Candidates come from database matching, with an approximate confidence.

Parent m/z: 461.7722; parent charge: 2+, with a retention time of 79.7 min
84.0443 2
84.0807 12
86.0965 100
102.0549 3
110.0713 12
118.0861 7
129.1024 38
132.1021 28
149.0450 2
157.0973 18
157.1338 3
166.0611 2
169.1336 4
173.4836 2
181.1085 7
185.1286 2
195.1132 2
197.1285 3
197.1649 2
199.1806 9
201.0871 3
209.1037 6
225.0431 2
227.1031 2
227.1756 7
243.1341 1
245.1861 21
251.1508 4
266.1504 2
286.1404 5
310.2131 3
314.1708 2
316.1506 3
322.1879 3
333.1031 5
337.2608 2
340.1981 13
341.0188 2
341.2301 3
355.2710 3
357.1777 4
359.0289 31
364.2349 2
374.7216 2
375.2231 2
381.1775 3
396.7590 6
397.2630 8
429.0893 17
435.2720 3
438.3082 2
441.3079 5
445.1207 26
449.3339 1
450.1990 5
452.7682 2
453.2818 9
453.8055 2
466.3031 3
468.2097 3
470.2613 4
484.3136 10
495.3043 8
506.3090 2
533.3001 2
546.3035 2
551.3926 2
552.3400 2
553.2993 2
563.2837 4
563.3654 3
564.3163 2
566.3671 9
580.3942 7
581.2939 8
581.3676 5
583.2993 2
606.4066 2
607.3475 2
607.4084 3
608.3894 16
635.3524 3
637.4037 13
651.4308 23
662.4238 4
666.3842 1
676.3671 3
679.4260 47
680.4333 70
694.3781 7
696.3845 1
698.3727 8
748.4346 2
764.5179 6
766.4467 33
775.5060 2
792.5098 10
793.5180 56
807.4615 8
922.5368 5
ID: GVEALIHAI (near certain)
Modified residues: none
Calculated mass: 921.5284 Da
Share of listed intensity explained: 35%
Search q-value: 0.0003
Taxon: Homo sapiens
Stretches of unproven order: G1-V2, H7-A8
Peak assignments:
84.04,imm(E-H2O)
86.10,imm(L/I)
102.05,imm(E)
110.07,imm(H)
129.10,a2
132.10,y1
157.10,b2
185.13,y2-H2O
286.14,b3
314.17,int(EAL)
322.19,y3-H2O
340.20,y3
357.18,b4
364.23,int(LIH)
374.72,y7-H2O++
435.27,y4-H2O
452.77,precursor-H2O++
453.28,y4
470.26,b5
566.37,y5
637.40,y6
748.43,y7-H2O
766.45,y7
922.54,precursor

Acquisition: The material is from Homo sapiens. Sample conditions: run type: fraction series; strain: SK-N-MC expressing HLA-A*02:01; material: cells; health: Ewing sarcoma; treatment: untreated; extract: HLA class I peptides (bb7.2 immunoprecipitation); fraction: 1. Digestion: none; peptides measured without protease treatment. What were the spectra measured on? Orbitrap Fusion.